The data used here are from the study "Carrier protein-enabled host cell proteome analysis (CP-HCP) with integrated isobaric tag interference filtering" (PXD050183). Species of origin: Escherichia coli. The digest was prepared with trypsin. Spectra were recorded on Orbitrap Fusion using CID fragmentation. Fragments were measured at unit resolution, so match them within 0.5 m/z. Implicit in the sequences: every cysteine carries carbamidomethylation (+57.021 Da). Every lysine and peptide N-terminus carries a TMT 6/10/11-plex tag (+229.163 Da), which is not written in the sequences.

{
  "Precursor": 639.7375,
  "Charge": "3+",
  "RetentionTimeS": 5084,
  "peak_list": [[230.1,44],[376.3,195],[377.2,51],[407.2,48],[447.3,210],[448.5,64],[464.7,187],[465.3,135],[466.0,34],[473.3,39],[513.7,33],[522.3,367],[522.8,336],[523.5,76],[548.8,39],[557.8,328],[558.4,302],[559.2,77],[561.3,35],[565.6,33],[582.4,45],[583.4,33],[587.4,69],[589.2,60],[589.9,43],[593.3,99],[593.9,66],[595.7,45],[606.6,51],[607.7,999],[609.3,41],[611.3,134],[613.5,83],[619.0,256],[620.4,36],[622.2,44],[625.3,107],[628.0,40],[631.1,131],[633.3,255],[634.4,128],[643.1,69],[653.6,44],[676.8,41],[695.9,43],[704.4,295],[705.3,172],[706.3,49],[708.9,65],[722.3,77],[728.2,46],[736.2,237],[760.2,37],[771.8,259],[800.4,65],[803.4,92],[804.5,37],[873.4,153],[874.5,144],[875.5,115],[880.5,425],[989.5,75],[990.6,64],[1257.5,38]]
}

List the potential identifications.
KLIDDAVAWAK - 99%

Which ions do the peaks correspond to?
ion	m/z
y1	376.3
y1 isotope	377.2
b3++	407.2
y2	447.3
y2 isotope	448.5
b4++	464.7
b5++	522.3
b6-H2O++	548.8
b6++	557.8
b1	587.4
b7++	607.7
y9++	609.3
y3	633.3
y3 isotope	634.4
b8++	643.1
y4	704.4
y4 isotope	705.3
b9++	736.2
b10++	771.8
y5	803.4
y5 isotope	804.5
y7	989.5

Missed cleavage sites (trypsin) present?
1 (after K1).

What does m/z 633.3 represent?
m/z 633.3 represents y3, namely the last 3 residues (WAK), charge 1+.

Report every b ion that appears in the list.
b1, b3, b4, b5, b6, b7, b8, b9 and b10.